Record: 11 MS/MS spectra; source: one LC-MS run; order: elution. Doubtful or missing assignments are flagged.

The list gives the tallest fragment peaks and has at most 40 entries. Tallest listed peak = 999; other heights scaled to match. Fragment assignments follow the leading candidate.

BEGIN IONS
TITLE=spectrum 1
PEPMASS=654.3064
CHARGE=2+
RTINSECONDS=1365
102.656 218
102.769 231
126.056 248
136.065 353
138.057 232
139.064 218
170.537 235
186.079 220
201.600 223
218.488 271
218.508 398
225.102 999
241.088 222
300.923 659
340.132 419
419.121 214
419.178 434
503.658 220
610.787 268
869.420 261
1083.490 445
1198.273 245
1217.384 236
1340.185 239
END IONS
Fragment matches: 1083.490: y9, 610.787: y10^2 +H, 225.102: b2 +SH, 340.132: b3 +D
Best match: SHDVTNQESYK (fairly confident, 90%)
Chemical formula: C54H82N16O22
Calculated monoisotopic mass: 1306.5790 Da
Bonds covered: 3 of 10
Precursor neutral mass: 1306.598 Da

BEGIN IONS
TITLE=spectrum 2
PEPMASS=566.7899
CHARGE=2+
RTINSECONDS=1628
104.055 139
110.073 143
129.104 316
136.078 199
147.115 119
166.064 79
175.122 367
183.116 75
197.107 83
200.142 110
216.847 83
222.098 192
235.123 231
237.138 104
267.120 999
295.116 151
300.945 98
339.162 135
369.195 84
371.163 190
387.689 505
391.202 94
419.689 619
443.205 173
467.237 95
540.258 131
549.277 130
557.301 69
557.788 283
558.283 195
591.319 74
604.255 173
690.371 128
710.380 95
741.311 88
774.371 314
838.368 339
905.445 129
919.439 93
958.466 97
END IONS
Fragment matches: 175.122: y1 +R, 690.371: y6, 919.439: y8 +ND, 443.205: b4, 197.107: b2-NH3, 104.055: imm(M)
Best match: GRNDMVVGER (fairly confident, 90%)
Chemical formula: C44H77N17O16S
Calculated monoisotopic mass: 1131.5455 Da
Bonds covered: 3 of 9
Precursor neutral mass: 1131.565 Da

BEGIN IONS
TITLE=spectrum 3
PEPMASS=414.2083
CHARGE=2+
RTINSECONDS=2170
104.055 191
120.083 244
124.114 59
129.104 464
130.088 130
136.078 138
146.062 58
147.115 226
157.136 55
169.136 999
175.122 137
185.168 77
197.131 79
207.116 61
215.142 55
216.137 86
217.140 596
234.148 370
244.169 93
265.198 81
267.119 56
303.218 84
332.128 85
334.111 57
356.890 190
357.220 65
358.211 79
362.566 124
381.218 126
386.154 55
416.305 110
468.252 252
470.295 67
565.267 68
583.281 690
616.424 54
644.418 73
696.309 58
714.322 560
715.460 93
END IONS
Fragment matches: 147.115: y1 +K, 234.148: y2 +S, 381.218: y3 +F, 468.252: y4 +S, 583.281: y5 +D, 714.322: y6 +M, 129.104: y1-H2O, 130.088: y1-NH3, 216.137: y2-H2O, 565.267: y5-H2O, 696.309: y6-H2O, 217.140: a2, 334.111: MDS internal, 104.055: imm(M), 120.083: imm(F)
Best match: LMDSFSK (confident, 99%)
Chemical formula: C36H58N8O12S
Calculated monoisotopic mass: 826.3895 Da
Bonds covered: 6 of 6
Precursor neutral mass: 826.402 Da

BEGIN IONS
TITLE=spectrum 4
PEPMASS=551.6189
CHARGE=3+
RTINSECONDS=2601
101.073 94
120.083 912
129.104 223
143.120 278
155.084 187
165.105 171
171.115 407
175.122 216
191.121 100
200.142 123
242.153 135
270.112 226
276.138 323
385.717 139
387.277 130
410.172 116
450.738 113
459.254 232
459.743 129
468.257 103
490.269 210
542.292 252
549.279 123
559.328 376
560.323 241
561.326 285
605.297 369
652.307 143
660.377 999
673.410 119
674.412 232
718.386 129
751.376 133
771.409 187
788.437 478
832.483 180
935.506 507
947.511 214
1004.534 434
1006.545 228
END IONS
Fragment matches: 175.122: y1 +R, 490.269: y4 +SVE, 605.297: y5 +D, 718.386: y6 +L, 200.142: b2 +AK, 120.083: imm(F)
Best match: AKADEAFTTLDSVER (fairly confident, 90%)
Chemical formula: C70H113N19O27
Calculated monoisotopic mass: 1651.8053 Da
Bonds covered: 5 of 14
Precursor neutral mass: 1651.835 Da

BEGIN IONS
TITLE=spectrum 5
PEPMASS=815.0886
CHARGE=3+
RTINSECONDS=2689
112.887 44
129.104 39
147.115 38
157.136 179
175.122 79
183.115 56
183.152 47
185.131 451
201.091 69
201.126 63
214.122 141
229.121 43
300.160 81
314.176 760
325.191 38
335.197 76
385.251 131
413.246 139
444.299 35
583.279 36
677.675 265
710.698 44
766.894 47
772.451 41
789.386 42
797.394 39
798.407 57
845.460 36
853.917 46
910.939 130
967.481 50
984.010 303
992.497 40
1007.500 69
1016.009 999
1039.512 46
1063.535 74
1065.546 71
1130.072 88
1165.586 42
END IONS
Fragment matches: 175.122: y1 +R, 444.299: y4 +GVL, 845.460: y8, 992.497: y9 +M(ox), 1063.535: y10 +A, 853.917: y15^2, 910.939: y16^2 +N, 967.481: y17^2 +L, 1016.009: y18^2 +P, 1065.546: y19^2 +V, 710.698: y19^3, 1130.072: y20^2 +E, 1165.586: y21^2 +A, 185.131: b2 +IA, 314.176: b3 +E, 413.246: b4 +V, 984.010: y18-CH4SO^2, 1007.500: y18-NH3^2, 157.136: a2, 385.251: a4, 201.091: AE internal, 201.126: EV-CO internal, 229.121: EV internal, 300.160: AEV internal, 325.191: PLN internal, 583.279: PLNEE internal
Best match: IAEVPLNEEEQKAM(ox)ENSAGVLR (confident, 99%)
Chemical formula: C102H171N29O38S
Calculated monoisotopic mass: 2442.2061 Da
Bonds covered: 12 of 21
Precursor neutral mass: 2442.244 Da

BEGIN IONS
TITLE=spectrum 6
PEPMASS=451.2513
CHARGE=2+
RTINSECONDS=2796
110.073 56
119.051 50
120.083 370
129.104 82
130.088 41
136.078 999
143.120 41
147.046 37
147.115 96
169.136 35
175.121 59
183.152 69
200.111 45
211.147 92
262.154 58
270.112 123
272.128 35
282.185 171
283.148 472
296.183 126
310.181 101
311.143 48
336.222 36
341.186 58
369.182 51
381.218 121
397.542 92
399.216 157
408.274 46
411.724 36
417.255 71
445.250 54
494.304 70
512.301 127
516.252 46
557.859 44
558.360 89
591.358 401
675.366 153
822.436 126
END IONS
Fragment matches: 147.115: y1 +K, 310.181: y2 +Y, 381.218: y3 +A, 494.304: y4 +L, 591.358: y5 +P, 296.183: y5^2, 311.143: b2 +YF, 129.104: y1-H2O, 130.088: y1-NH3, 283.148: a2, 183.152: PL-CO internal, 211.147: PL internal, 282.185: PLA internal, 445.250: PLAY internal, 120.083: imm(F), 136.078: imm(Y)
Best match: YFPLAYK (confident, 99%)
Chemical formula: C47H64N8O10
Calculated monoisotopic mass: 900.4745 Da
Bonds covered: 5 of 6
Precursor neutral mass: 900.488 Da

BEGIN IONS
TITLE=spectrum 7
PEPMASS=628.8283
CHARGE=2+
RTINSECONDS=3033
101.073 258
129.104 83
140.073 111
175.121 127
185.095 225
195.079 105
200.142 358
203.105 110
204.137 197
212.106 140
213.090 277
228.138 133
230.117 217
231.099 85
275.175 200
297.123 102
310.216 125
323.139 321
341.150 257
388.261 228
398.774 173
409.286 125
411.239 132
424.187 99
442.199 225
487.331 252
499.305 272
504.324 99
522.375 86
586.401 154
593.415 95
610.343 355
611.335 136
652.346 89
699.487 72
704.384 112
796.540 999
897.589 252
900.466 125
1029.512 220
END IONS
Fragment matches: 175.121: y1 +R, 652.346: y6, 900.466: y8 +TF, 1029.512: y9 +E, 228.138: b2 +NI, 200.142: a2
Best match: NIETFSVGFSR (fairly confident, 90%)
Chemical formula: C56H85N15O18
Calculated monoisotopic mass: 1255.6197 Da
Bonds covered: 4 of 10
Precursor neutral mass: 1255.642 Da
Probably mixed in: ETQTPLVVLAGK (2+), giving 204.137: y2, 231.099: b2, 275.175: y3, 388.261: y4, 487.331: y5, 586.401: y6, 699.487: y7, 796.540: y8, 897.589: y9

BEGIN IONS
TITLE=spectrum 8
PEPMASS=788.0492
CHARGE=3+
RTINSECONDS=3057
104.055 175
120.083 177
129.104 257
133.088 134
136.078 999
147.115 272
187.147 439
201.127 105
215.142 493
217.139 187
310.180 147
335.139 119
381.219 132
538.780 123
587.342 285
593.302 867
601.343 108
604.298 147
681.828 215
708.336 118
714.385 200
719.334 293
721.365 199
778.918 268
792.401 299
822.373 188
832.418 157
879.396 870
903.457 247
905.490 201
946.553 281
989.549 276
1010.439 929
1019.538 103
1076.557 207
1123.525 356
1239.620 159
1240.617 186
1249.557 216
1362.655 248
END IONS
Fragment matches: 147.115: y1 +K, 310.180: y2 +Y, 381.219: y3 +A, 593.302: y5 +PD, 708.336: y6 +D, 822.373: y7 +N, 879.396: y8 +G, 1010.439: y9 +M, 1123.525: y10 +I, 721.365: b6, 792.401: b7 +A, 905.490: b8 +I, 1019.538: b9 +N, 1076.557: b10 +G, 538.780: b10^2, 1239.620: b11 +Y, 129.104: y1-H2O, 201.127: SI internal, 335.139: NGY internal, 104.055: imm(M), 136.078: imm(Y), 1240.617: b11 iso1
Best match: NKDYSIAINGYIMGNDPDAYK (confident, 99%)
Chemical formula: C104H156N26O35S
Calculated monoisotopic mass: 2361.0947 Da
Bonds covered: 14 of 20
Precursor neutral mass: 2361.126 Da

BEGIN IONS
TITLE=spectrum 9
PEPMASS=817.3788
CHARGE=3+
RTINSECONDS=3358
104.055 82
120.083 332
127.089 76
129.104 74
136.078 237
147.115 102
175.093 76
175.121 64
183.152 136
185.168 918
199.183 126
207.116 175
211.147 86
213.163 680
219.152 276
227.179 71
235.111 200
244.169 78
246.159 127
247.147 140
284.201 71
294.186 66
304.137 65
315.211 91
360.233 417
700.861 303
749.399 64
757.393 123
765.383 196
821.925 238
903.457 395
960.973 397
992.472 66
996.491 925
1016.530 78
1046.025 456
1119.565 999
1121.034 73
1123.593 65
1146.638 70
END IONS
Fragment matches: 147.115: y1 +K, 235.111: b2 +YA, 207.116: a2, 104.055: imm(M), 120.083: imm(F), 136.078: imm(Y)
Best match: YAMTGMQMDLFLQADHEGTYK (tentative, 60%) or another sequence or form (tentative, 40%)
Precursor neutral mass: 2449.115 Da

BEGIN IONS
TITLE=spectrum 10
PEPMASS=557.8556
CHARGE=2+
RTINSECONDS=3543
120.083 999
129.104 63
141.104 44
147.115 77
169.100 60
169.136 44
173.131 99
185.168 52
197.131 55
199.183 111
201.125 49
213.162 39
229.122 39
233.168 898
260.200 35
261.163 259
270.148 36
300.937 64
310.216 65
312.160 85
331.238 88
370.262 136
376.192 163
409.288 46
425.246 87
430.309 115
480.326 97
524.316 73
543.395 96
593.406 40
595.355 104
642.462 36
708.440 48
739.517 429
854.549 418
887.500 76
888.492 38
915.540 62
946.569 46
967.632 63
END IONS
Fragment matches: 147.115: y1 +K, 260.200: y2 +L, 331.238: y3 +A, 430.309: y4 +V, 543.395: y5 +I, 642.462: y6 +V, 739.517: y7 +P, 370.262: y7^2, 854.549: y8 +D, 967.632: y9 +L, 261.163: b2 +FL, 376.192: b3 +D, 129.104: y1-H2O, 233.168: a2, 169.136: PV-CO internal, 185.168: VI-CO internal, 197.131: PV internal, 201.125: LD-CO internal, 213.162: VI internal, 229.122: LD internal, 310.216: PVI internal, 312.160: DPV internal, 409.288: PVIV internal, 425.246: LDPV internal, 480.326: PVIVA internal, 593.406: PVIVAL internal, 120.083: imm(F)
Best match: FLDPVIVALK (confident, 99%)
Chemical formula: C55H91N11O13
Calculated monoisotopic mass: 1113.6798 Da
Bonds covered: 9 of 9
Precursor neutral mass: 1113.697 Da

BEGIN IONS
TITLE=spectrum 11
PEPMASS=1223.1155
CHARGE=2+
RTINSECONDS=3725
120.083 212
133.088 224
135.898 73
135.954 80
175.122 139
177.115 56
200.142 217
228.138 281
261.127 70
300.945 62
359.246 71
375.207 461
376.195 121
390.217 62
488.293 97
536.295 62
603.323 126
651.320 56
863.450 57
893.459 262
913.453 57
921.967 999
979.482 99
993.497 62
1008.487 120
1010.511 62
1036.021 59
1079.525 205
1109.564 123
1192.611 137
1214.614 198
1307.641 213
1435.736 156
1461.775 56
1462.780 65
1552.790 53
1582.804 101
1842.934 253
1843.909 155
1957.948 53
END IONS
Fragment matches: 175.122: y1 +R, 359.246: y3 +AL, 893.459: y7, 1008.487: y8 +D, 1079.525: y9 +A, 1192.611: y10 +I, 1307.641: y11 +D, 1435.736: y12 +K, 1582.804: y13 +F, 1842.934: y15 +PY, 921.967: y15^2, 1036.021: y17^2 +LD, 1109.564: y18^2 +F, 228.138: b2 +NL, 375.207: b3 +F, 488.293: b4 +L, 603.323: b5 +D, 1010.511: b8 +PYF, 1552.790: b13, 1957.948: b16 +NYQ, 979.482: b16^2, 913.453: y15-NH3^2, 200.142: a2, 1214.614: precursor-NH3^2, 261.127: PY internal, 376.195: FLD internal, 536.295: PYFK internal, 651.320: PYFKD internal, 120.083: imm(F)
Best match: NLFLDPYFKDIADNYQEALR (fairly confident, 90%)
Chemical formula: C113H165N27O34
Calculated monoisotopic mass: 2444.2012 Da
Bonds covered: 14 of 19
Precursor neutral mass: 2444.216 Da

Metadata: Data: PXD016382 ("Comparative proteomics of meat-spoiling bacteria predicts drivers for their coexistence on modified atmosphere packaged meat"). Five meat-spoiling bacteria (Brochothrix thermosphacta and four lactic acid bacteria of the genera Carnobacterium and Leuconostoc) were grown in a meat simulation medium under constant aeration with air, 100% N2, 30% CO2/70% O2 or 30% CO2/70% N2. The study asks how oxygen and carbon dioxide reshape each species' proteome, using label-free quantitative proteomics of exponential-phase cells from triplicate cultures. Sample details: material: bacterial cells; medium: meat simulation medium; time: exponential growth phase. Cleavage enzyme: trypsin. Instrument: Q Exactive HF-X, HCD.